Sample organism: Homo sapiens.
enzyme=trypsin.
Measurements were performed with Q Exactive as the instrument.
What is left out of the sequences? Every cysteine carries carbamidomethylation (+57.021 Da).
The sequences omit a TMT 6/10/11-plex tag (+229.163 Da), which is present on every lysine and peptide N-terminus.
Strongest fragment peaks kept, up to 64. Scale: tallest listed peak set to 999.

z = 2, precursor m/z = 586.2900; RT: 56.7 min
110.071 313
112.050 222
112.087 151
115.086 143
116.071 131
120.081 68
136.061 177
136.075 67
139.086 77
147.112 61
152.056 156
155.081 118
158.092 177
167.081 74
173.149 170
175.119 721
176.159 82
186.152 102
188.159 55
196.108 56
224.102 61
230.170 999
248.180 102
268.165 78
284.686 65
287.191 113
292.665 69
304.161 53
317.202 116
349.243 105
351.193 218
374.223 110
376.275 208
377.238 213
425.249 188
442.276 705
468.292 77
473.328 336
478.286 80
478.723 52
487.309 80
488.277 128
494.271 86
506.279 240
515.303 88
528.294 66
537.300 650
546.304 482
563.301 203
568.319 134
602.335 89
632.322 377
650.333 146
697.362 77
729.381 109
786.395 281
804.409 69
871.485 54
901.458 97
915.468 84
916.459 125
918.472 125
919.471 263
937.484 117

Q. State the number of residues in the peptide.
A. 8 amino acid residues.

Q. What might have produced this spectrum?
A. FEGS[Phospho]PGLR (high, 99%)

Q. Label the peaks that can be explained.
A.
112.087,Imm-R-NH3
120.081,Imm-F
158.092,y1-NH3
175.119,y1
230.170,cleaved tag
268.165,int(PGL)
349.243,a1
377.238,b1
425.249,y4-NH3
442.276,y4
478.286,a2
506.279,b2
537.300,p-H3PO4^2
563.301,b3
568.319,y6-H3PO4
632.322,b4-H3PO4
697.362,y7-H3PO4
729.381,b5-H3PO4
786.395,b6-H3PO4

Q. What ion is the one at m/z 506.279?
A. The annotation at m/z 506.279 is b2, which stands for the first 2 residues (FE), charge 1+.

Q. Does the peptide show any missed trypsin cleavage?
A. Missed cleavages: none.